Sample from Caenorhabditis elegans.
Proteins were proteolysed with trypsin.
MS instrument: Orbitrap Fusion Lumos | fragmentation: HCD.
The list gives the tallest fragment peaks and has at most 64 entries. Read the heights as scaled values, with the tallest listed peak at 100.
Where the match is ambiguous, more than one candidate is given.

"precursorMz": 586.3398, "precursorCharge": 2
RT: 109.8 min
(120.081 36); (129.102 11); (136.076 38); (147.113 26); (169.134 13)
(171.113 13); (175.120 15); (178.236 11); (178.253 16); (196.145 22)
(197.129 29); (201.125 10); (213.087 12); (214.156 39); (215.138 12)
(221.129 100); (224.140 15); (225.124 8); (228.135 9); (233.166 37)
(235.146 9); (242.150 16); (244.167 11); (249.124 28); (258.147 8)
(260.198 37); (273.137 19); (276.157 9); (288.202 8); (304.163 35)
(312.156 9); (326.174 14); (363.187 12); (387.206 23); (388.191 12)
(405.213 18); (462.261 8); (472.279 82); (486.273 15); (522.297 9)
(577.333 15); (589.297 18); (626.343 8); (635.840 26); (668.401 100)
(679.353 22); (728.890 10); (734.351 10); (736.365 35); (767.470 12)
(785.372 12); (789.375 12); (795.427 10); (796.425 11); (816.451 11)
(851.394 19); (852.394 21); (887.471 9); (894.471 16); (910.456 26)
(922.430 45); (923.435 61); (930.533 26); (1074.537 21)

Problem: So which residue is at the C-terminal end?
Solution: The residue is lysine (K).

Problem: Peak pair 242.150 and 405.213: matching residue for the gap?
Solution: For a gap of 163.063, the match is tyrosine (Y), with residue mass 163.063.

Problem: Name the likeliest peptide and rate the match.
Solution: QIYVPVPDIK (confident, 99%)

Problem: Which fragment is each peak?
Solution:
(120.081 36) ?; (129.102 11) y1-H2O; (136.076 38) imm. Y; (147.113 26) y1; (169.134 13) ?
(171.113 13) ?; (175.120 15) ?; (178.236 11) ?; (178.253 16) ?; (196.145 22) ?
(197.129 29) ?; (201.125 10) ?; (213.087 12) ?; (214.156 39) a2; (215.138 12) ?
(221.129 100) ?; (224.140 15) b2-H2O; (225.124 8) b2-NH3; (228.135 9) ?; (233.166 37) ?
(235.146 9) ?; (242.150 16) b2; (244.167 11) ?; (249.124 28) ?; (258.147 8) ?
(260.198 37) y2; (273.137 19) ?; (276.157 9) ?; (288.202 8) ?; (304.163 35) ?
(312.156 9) int. VPD; (326.174 14) int. PDI; (363.187 12) ?; (387.206 23) b3-H2O; (388.191 12) b3-NH3
(405.213 18) b3; (462.261 8) ?; (472.279 82) y4; (486.273 15) b4-H2O; (522.297 9) int. PVPDI
(577.333 15) precursor-H2O^2; (589.297 18) ?; (626.343 8) ?; (635.840 26) ?; (668.401 100) y6
(679.353 22) ?; (728.890 10) ?; (734.351 10) ?; (736.365 35) ?; (767.470 12) y7
(785.372 12) ?; (789.375 12) ?; (795.427 10) ?; (796.425 11) ?; (816.451 11) ?
(851.394 19) ?; (852.394 21) ?; (887.471 9) ?; (894.471 16) b8-H2O; (910.456 26) ?
(922.430 45) ?; (923.435 61) ?; (930.533 26) y8; (1074.537 21) ?
Another precursor seems to contribute: TFADFGLDER/2 at m/z 585.77, with y1 175.120; b2 249.124; y2 304.163; y5 589.297; y6 736.365; y7 851.394; y8 922.430